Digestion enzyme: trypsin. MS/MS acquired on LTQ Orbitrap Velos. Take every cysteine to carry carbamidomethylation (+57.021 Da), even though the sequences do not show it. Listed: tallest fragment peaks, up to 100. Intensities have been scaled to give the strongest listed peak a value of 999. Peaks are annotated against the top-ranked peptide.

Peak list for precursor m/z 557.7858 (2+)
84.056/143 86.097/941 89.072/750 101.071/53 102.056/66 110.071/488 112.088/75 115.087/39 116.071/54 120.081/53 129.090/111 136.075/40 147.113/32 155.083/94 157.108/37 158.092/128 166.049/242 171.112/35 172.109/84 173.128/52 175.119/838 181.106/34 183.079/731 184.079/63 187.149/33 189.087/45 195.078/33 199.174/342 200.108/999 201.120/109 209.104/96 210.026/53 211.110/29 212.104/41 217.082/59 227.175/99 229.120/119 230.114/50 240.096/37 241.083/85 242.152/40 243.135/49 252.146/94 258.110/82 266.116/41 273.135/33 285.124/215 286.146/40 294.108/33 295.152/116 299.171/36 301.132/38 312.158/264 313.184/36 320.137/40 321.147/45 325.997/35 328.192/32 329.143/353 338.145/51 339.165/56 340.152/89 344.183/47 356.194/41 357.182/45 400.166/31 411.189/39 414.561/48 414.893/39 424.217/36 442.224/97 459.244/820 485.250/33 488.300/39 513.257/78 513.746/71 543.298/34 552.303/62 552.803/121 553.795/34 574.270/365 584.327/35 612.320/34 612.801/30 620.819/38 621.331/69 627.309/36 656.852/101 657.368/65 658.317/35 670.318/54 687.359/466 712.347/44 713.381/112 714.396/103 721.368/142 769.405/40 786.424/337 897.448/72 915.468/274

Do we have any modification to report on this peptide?
No, there is none to report.

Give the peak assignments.
175.12,y1 +R
459.24,y3 +FH
574.27,y4 +D
687.36,y5 +L
344.18,y5++
786.42,y6 +V
915.47,y7 +E
329.14,b3 +AQE
157.11,y1-H2O
158.09,y1-NH3
295.15,y2-NH3
442.22,y3-NH3
670.32,y5-NH3
769.41,y6-NH3
897.45,y7-H2O
513.26,y8-H2O++
513.75,y8-NH3++
183.08,b2-NH3
411.19,b4-NH3
172.11,a2
229.12,int. EV
230.11,int. QE-CO
240.10,int. QE-H2O
258.11,int. QE
86.10,immonium L/I
101.07,immonium Q
102.06,immonium E
110.07,immonium H
112.09,immonium R-NH3
120.08,immonium F

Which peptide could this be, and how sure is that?
AQEVLDFHR, very strong

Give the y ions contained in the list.
y1, y3, y4, y5, y6 and y7.

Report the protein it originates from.
Retinol-binding protein 3 (Rbp3, P49194), residues 624 to 632.

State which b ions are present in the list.
b3.